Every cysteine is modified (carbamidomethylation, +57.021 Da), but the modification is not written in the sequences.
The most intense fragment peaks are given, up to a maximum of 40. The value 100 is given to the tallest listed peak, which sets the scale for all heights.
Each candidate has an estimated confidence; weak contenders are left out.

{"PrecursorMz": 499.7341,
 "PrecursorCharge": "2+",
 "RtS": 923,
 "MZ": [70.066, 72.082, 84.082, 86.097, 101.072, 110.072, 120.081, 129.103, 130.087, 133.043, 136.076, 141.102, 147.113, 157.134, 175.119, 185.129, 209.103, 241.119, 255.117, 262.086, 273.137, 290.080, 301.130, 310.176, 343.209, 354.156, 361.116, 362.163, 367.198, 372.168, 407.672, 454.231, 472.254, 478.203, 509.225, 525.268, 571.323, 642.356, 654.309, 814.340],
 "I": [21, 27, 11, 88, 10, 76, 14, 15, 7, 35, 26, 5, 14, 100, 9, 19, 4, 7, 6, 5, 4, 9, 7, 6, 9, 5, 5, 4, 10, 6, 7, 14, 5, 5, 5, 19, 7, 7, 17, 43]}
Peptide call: ALCEASGYK (confidence 99%)
Modifications: only the fixed ones
Theoretical neutral mass: 997.4539 Da
Matched intensity: 65%
Bonds covered: 7 of 8
Species: Myxococcus xanthus
What each peak is:
- 84.082: immonium K-NH3
- 86.097: immonium L/I
- 129.103: y1-H2O
- 130.087: y1-NH3
- 133.043: immonium C(cam)
- 136.076: immonium Y
- 147.113: y1
- 157.134: a2
- 185.129: b2
- 262.086: internal CE-CO
- 290.080: internal CE
- 310.176: y2
- 361.116: internal CEA
- 367.198: y3
- 407.672: y7++
- 454.231: y4
- 525.268: y5
- 654.309: y6
- 814.340: y7
Likely co-fragmented peptide: LDQAVEPAR, charge 2, m/z 499.77; its peaks: y1 175.119, y3 343.209, y4 472.254, y5 571.323, y6 642.356

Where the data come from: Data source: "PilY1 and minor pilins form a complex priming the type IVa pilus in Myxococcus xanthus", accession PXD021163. Sample: Myxococcus xanthus DK 1622. Conditions of this sample: strain: DK1622 derivative. Enzyme used for proteolysis: trypsin. MS used: Q Exactive.